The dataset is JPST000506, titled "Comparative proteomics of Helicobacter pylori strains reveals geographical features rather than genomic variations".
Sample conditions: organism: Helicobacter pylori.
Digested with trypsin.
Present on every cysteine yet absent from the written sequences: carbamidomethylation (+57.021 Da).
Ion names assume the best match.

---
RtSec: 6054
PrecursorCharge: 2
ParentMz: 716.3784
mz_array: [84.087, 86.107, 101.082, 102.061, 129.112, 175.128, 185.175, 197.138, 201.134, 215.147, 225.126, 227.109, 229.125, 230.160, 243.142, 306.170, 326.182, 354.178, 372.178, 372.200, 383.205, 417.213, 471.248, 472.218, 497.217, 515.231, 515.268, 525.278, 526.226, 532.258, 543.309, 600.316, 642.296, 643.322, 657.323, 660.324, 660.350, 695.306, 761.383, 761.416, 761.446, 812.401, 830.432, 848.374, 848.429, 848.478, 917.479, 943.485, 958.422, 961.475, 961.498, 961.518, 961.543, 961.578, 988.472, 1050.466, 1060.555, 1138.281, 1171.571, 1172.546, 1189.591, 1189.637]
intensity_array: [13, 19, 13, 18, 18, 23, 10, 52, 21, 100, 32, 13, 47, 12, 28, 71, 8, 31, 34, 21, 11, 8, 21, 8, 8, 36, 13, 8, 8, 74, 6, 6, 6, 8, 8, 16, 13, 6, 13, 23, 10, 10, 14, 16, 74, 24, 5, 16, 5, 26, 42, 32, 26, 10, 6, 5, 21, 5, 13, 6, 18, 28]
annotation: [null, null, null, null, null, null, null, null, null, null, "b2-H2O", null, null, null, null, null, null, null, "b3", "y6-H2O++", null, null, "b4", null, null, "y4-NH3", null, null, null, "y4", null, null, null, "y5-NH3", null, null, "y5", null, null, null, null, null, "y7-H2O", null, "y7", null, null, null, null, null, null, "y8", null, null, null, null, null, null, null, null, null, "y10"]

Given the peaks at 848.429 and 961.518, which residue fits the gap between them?
The two peaks differ by 113.089; this matches leucine or isoleucine (L/I), residue mass 113.084.

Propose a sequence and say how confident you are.
1) EIEVLSTKPEMR | near certain, 99%